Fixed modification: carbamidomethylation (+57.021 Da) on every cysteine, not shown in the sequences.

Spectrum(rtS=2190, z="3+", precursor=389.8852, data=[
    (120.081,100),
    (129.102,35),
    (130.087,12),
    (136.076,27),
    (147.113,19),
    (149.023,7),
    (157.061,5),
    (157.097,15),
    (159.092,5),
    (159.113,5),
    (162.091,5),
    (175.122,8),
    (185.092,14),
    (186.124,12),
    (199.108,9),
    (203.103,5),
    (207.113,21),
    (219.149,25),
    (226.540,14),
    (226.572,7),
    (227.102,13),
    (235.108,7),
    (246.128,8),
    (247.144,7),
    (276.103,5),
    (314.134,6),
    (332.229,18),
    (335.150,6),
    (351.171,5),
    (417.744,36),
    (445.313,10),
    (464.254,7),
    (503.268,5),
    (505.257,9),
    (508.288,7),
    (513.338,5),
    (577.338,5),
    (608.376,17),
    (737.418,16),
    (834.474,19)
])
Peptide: VFSPEYIGKK
Assignment confidence: 0.99
Mods: none
Calculated monoisotopic mass: 1166.6336 Da
Error: +0.2 ppm
Intensity explained: 78%
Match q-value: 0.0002
Measured neutral mass: 1166.634 Da
Labelled peaks: 147.113 [y1], 332.229 [y3], 445.313 [y4], 608.376 [y5], 737.418 [y6], 834.474 [y7], 417.744 [y7²⁺], 247.144 [b2], 129.102 [y1-H2O], 130.087 [y1-NH3], 219.149 [a2], 157.097 [SP-CO internal], 185.092 [SP internal], 186.124 [GK internal], 199.108 [PE-CO internal], 207.113 [FS-CO internal], 227.102 [PE internal], 235.108 [FS internal], 314.134 [SPE internal], 120.081 [imm(F)], 136.076 [imm(Y)]

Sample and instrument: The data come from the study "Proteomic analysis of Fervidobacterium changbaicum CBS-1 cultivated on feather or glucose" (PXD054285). Species: Fervidobacterium changbaicum. Sample details: strain: CBS-1; genome: CP026721. Digested with trypsin. Note that the instrument was Orbitrap Exploris 480.